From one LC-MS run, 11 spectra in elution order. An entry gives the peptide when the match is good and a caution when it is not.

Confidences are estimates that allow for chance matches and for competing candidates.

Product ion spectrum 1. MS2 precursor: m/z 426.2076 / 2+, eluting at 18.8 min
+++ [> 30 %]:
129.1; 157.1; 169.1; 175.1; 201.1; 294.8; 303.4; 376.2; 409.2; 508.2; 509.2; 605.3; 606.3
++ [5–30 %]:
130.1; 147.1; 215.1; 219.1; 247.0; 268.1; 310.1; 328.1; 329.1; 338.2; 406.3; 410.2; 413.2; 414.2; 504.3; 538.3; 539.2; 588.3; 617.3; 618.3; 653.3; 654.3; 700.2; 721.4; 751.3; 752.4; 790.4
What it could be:
1) MDPVAYR, 90%
Formula: C37H58N10O11S
Intensity explained: 43%
Bond coverage: 5 of 6
Measured neutral mass: 850.401 Da
Marked peaks:
m/z 157.1: y(1)-H2O
m/z 175.1: y(1)
m/z 219.1: a(2)
m/z 247.0: b(2)
m/z 303.4: y(5) 2+
m/z 338.2: y(2)
m/z 409.2: y(3)
m/z 410.2: y(3) isotope
m/z 508.2: y(4)
m/z 588.3: y(5)-NH3
m/z 605.3: y(5)

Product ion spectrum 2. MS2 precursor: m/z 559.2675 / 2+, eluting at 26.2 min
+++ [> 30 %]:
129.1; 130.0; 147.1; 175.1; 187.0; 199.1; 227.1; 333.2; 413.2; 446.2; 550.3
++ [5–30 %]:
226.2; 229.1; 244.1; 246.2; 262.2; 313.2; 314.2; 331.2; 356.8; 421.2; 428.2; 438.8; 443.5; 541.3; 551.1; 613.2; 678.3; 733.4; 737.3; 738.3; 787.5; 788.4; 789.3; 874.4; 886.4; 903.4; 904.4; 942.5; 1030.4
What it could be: none found
Measured neutral mass: 1116.520 Da

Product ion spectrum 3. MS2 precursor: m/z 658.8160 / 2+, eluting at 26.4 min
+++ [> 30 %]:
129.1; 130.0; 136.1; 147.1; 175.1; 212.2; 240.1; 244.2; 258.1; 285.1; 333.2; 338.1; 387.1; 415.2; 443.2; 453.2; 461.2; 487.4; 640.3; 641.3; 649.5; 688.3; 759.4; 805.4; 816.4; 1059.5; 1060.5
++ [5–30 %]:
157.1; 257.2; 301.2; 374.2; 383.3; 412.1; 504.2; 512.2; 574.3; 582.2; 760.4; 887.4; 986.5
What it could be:
1) EQGDQANLQWK, 99%
Formula: C56H85N17O20
Intensity explained: 46%
Bond coverage: 8 of 10
Measured neutral mass: 1315.617 Da
Marked peaks:
m/z 129.1: y(1)-H2O
m/z 147.1: y(1)
m/z 240.1: b(2)-H2O
m/z 258.1: b(2)
m/z 333.2: y(2)
m/z 412.1: b(4)-H2O
m/z 443.2: y(3)-H2O
m/z 461.2: y(3)
m/z 574.3: y(4)
m/z 649.5: parent-H2O 2+
m/z 688.3: y(5)
m/z 759.4: y(6)
m/z 887.4: y(7)
m/z 1059.5: y(9)
m/z 1060.5: y(9) isotope

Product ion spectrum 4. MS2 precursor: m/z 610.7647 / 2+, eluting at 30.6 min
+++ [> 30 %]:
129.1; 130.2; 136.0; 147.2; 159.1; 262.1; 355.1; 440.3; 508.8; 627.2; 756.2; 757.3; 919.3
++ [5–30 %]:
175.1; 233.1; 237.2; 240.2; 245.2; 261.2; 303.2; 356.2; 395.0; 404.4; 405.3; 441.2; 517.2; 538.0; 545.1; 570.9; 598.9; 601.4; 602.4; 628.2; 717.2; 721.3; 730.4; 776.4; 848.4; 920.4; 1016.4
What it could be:
1) FGPYESYDSR, 98%
Formula: C55H73N13O19
Intensity explained: 37%
Bond coverage: 6 of 9
Measured neutral mass: 1219.515 Da
Marked peaks:
m/z 136.0: Imm-Y
m/z 175.1: y(1)
m/z 245.2: y(2)-NH3
m/z 262.1: y(2)
m/z 508.8: y(8) 2+
m/z 627.2: y(5)
m/z 628.2: y(5) isotope
m/z 756.2: y(6)
m/z 757.3: y(6) isotope
m/z 919.3: y(7)
m/z 920.4: y(7) isotope
m/z 1016.4: y(8)

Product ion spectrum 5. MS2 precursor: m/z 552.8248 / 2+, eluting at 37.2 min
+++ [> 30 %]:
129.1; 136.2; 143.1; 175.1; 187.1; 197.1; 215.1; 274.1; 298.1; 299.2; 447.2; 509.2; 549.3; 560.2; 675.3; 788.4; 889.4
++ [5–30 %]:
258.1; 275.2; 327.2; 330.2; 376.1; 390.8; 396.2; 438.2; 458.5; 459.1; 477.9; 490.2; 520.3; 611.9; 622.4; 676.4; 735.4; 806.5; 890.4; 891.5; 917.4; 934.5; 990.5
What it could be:
1) AVQALLAYQK, 99%
Formula: C51H85N13O14
Intensity explained: 25%
Bond coverage: 7 of 9
Measured neutral mass: 1103.635 Da
Marked peaks:
m/z 129.1: y(1)-H2O
m/z 136.2: Imm-Y
m/z 143.1: a(2)
m/z 258.1: y(2)-NH3
m/z 275.2: y(2)
m/z 438.2: y(3)
m/z 509.2: y(4)
m/z 622.4: y(5)
m/z 735.4: y(6)
m/z 806.5: y(7)
m/z 917.4: y(8)-NH3
m/z 934.5: y(8)

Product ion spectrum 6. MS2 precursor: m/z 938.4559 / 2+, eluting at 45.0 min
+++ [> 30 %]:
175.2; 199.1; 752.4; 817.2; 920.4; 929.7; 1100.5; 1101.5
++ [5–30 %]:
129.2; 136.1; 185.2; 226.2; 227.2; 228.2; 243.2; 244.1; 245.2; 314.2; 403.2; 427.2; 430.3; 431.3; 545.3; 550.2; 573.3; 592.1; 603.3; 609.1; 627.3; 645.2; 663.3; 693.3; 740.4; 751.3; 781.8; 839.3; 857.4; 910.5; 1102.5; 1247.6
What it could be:
1) IIGTDEFPSNAQGDNAVK, 90%
Formula: C80H126N22O30
Intensity explained: 31%
Bond coverage: 3 of 17
Measured neutral mass: 1874.897 Da
Marked peaks:
m/z 129.2: y(1)-H2O
m/z 199.1: a(2)
m/z 603.3: y(6)
m/z 929.7: parent-H2O 2+
m/z 1100.5: y(11)
m/z 1101.5: y(11) isotope
m/z 1247.6: y(12)

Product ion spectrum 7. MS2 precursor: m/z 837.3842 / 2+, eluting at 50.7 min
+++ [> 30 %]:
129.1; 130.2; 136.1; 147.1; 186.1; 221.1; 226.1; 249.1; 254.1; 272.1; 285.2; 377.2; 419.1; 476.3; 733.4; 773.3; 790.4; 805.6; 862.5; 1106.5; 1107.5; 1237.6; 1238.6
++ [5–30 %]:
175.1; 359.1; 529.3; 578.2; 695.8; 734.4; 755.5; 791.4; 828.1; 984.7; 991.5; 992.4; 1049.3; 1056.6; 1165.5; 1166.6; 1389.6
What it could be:
1) STTFMDEEGSIVTEK, 99%
Formula: C70H112N16O29S
Intensity explained: 54%
Bond coverage: 8 of 14
Measured neutral mass: 1672.754 Da
Marked peaks:
m/z 129.1: y(1)-H2O
m/z 147.1: y(1)
m/z 272.1: b(3)-H2O
m/z 359.1: y(3)-H2O
m/z 377.2: y(3)
m/z 419.1: b(4)-H2O
m/z 476.3: y(4)
m/z 733.4: y(7)
m/z 734.4: y(7) isotope
m/z 828.1: parent-H2O 2+
m/z 862.5: y(8)
m/z 991.5: y(9)
m/z 992.4: y(9) isotope
m/z 1106.5: y(10)
m/z 1107.5: y(10) isotope
m/z 1237.6: y(11)
m/z 1238.6: y(11) isotope

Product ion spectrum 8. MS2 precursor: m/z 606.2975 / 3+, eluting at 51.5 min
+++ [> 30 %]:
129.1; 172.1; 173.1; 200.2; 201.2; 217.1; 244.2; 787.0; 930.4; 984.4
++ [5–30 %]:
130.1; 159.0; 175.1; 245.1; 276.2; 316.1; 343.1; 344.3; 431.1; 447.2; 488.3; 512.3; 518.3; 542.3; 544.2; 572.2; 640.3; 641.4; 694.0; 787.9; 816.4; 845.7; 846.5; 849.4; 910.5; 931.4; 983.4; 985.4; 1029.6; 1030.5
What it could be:
1) MLDAEDIVNTARPDEK, 95%
Formula: C75H125N21O29S
Intensity explained: 39%
Bond coverage: 8 of 15
Measured neutral mass: 1815.871 Da
Marked peaks:
m/z 129.1: y(1)-H2O
m/z 217.1: a(2)
m/z 276.2: y(2)
m/z 431.1: b(4)
m/z 488.3: y(4)
m/z 572.2: y(10) 2+
m/z 694.0: y(12) 2+
m/z 787.0: y(14) 2+
m/z 816.4: y(7)
m/z 930.4: y(8)
m/z 931.4: y(8) isotope
m/z 983.4: b(9)-H2O
m/z 1029.6: y(9)
m/z 1030.5: y(9) isotope

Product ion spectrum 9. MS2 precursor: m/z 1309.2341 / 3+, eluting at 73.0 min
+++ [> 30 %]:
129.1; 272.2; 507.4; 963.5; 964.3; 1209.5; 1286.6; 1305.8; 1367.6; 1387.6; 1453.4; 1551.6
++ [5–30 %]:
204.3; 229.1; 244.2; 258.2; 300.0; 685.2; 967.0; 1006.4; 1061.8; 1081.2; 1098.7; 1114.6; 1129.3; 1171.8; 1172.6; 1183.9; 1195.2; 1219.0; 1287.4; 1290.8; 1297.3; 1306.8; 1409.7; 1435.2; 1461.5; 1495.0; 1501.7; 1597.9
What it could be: none found
Measured neutral mass: 3924.680 Da

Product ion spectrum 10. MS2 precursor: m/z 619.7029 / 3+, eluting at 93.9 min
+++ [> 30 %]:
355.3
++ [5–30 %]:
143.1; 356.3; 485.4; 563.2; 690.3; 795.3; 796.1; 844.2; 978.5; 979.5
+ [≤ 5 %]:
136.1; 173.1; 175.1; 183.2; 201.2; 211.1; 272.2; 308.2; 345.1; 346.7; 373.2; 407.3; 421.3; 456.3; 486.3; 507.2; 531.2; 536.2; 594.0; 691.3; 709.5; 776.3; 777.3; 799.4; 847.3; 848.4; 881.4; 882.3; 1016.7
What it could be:
1) GIPPLISLLEDPRAPIR, 85%
2) anything else, 15%
Formula: C85H145N23O23
Intensity explained: 56%
Bond coverage: 6 of 16
Measured neutral mass: 1856.087 Da
Marked peaks:
m/z 143.1: a(2)
m/z 175.1: y(1)
m/z 355.3: y(6) 2+
m/z 456.3: y(4)
m/z 563.2: y(15) 3+
m/z 690.3: y(12) 2+
m/z 709.5: y(6)
m/z 795.3: y(14) 2+
m/z 844.2: y(15) 2+

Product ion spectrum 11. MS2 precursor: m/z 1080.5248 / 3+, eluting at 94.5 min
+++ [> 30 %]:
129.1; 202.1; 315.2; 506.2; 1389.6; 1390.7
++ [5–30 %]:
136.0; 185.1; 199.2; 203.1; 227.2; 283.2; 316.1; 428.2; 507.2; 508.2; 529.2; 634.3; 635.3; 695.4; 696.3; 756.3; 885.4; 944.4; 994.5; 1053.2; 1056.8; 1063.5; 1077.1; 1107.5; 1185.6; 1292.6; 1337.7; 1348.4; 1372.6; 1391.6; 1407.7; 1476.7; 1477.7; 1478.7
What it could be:
1) SNLLTQENGMLTFSNLSPGQYYFKPMMK, 90%
Formula: C145H223N35O43S3
Intensity explained: 64%
Bond coverage: 11 of 27
Measured neutral mass: 3238.553 Da
Marked peaks:
m/z 129.1: y(1)-H2O
m/z 136.0: Imm-Y
m/z 202.1: b(2)
m/z 315.2: b(3)
m/z 428.2: b(4)
m/z 506.2: y(4)
m/z 507.2: y(4) isotope
m/z 529.2: b(5)
m/z 634.3: y(5)
m/z 695.4: y(11) 2+
m/z 944.4: y(7)
m/z 1107.5: y(8)
m/z 1292.6: y(10)
m/z 1372.6: y(11)-NH3
m/z 1389.6: y(11)
m/z 1390.7: y(11) isotope
m/z 1476.7: y(12)
m/z 1477.7: y(12) isotope

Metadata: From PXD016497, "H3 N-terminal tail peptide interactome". Taxonomy: Xenopus laevis. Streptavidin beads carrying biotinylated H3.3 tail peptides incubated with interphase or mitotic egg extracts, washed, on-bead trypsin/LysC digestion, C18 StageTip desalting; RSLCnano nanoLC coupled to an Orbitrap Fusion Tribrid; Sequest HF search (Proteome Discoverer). Sample conditions: material: egg extract; extract: biotinylated H3.3 N-terminal tail peptide pull-down, streptavidin beads. Cleaved with trypsin. Which fragmentation method? HCD. Fragment tolerance: 0.5 m/z.